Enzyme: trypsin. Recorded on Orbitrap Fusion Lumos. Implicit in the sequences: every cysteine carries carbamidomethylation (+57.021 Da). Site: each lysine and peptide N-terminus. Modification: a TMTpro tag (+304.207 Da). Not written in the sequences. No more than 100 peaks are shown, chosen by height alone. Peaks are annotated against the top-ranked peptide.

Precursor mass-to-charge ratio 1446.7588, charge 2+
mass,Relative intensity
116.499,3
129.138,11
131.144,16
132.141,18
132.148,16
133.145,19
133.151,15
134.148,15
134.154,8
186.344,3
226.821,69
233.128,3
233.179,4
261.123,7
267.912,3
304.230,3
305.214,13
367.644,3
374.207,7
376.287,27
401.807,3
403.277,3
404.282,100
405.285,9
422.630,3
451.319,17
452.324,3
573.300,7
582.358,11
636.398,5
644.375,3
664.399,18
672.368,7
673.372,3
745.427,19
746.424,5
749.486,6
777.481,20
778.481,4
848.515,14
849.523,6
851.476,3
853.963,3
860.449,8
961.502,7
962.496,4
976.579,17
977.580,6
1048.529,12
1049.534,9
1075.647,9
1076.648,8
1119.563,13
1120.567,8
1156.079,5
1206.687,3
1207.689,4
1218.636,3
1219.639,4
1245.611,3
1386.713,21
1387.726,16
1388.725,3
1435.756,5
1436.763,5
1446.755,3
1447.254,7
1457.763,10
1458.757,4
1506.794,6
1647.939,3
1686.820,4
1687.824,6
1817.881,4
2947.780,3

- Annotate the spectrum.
  451.32: y1 +K, 582.36: y2 +M, 745.43: y3 +Y, 860.45: y4 +D, 961.50: y5 +T, 1048.53: y6 +S, 1119.56: y7 +A, 1218.64: y8 +V, 1386.71: y10 +PA, 1457.76: y11 +A, 1686.82: y13 +ND, 1817.88: y14 +M, 404.28: b1 +V, 664.40: b3 +PY, 777.48: b4 +I, 848.52: b5 +A, 976.58: b6 +Q, 1075.65: b7 +V, 1206.69: b8 +M, 1435.76: b10 +ND, 1506.79: b11 +A, 376.29: a1, 636.40: a3, 749.49: a4, 1446.76: precursor^2+, 233.13: internal PY-CO, 261.12: internal PY, 374.21: internal PYI, 573.30: internal PYIAQ, 672.37: internal PYIAQV, 305.21: intact tag, 129.14: reporter, 131.14: reporter, 132.14: reporter, 132.15: reporter, 133.15: reporter, 133.15: reporter, 134.15: reporter, 134.15: reporter, 405.29: b1 isotope, 452.32: y1 isotope, 673.37: internal PYIAQV isotope, 746.42: y3 isotope, 778.48: b4 isotope, 849.52: b5 isotope, 977.58: b6 isotope, 1049.53: y6 isotope, 1076.65: b7 isotope, 1120.57: y7 isotope, 1207.69: b8 isotope, 1219.64: y8 isotope, 1387.73: y10 isotope, 1388.73: y10 2nd isotope, 1436.76: b10 isotope, 1447.25: precursor^2+ isotope, 1458.76: y11 isotope, 1687.82: y13 isotope

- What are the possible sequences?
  {"VPYIAQVMNDAPAVASTDYMK": "near certain, 99%"}

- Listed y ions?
  y1, y2, y3, y4, y5, y6, y7, y8, y10, y11, y13 and y14.

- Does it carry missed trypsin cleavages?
  Missed cleavages: none.

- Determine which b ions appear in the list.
  b1, b3, b4, b5, b6, b7, b8, b10 and b11.